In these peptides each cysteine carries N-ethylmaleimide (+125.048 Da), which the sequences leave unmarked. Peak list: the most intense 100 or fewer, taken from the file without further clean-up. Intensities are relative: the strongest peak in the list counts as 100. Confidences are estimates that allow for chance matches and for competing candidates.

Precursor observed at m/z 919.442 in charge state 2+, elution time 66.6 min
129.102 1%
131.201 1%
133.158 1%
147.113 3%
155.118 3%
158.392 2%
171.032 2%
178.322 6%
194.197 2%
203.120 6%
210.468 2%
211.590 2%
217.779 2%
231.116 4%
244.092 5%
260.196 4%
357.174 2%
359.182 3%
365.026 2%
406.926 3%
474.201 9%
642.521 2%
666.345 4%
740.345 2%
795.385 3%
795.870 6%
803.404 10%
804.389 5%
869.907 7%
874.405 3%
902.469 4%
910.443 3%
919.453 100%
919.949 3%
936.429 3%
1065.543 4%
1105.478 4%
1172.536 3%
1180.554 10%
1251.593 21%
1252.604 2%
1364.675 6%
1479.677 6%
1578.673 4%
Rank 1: VMQDIADYVHNYEIK (near certain)
Mods: none
Calculated mass: 1836.8716 Da
Backbone bonds with an ion: 12 of 14
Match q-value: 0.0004
Neutral mass: 1836.869 Da
What each peak is:
| m/z | ion |
|---|---|
| 129.102 | y1-18 |
| 147.113 | y1 |
| 203.120 | a2 |
| 231.116 | b2 |
| 244.092 | int QD |
| 260.196 | y2 |
| 357.174 | int QDI |
| 359.182 | b3 |
| 474.201 | b4 |
| 666.345 | y5 |
| 740.345 | y12(2+) |
| 795.385 | y13-18(2+) |
| 795.870 | y13-17(2+) |
| 803.404 | y6 |
| 804.389 | y13(2+) |
| 869.907 | y14(2+) |
| 902.469 | y7 |
| 910.443 | p-18(2+) |
| 936.429 | b8 |
| 1065.543 | y8 |
| 1172.536 | b10 |
| 1180.554 | y9 |
| 1251.593 | y10 |
| 1252.604 | y10+i |
| 1364.675 | y11 |
| 1578.673 | b13 |

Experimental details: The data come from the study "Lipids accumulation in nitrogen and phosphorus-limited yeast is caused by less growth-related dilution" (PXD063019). Organisms in this study: Yarrowia lipolytica and Rhodotorula toruloides. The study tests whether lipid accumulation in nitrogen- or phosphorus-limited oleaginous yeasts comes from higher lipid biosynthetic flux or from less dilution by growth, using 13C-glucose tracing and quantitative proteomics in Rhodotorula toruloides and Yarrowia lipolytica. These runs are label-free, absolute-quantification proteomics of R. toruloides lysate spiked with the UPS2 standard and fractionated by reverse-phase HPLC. The sample: strain: IFO0880; material: cells; method: label-free data-dependent acquisition, Orbitrap Fusion Lumos. The enzyme used for digestion was trypsin. Fragmentation was done with HCD.